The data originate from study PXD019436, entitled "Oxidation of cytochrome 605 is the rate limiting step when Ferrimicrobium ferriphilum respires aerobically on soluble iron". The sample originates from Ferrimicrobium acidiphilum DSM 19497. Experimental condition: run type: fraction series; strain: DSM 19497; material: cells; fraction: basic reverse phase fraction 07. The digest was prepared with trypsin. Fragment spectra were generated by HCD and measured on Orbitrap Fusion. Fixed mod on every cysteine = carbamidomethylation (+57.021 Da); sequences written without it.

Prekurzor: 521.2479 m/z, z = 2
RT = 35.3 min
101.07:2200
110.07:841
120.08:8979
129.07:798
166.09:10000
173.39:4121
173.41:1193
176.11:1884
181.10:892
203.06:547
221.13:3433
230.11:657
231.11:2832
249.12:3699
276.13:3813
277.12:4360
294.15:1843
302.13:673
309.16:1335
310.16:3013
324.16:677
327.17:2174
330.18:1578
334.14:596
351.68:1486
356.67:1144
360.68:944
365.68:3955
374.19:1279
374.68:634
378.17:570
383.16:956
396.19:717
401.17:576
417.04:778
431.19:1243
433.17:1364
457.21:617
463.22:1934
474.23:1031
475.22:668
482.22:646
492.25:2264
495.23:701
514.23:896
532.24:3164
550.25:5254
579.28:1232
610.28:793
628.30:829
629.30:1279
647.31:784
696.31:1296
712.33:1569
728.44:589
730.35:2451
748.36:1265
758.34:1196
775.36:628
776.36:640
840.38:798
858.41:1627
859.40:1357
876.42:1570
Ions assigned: no ion series assigned
Assignment: none found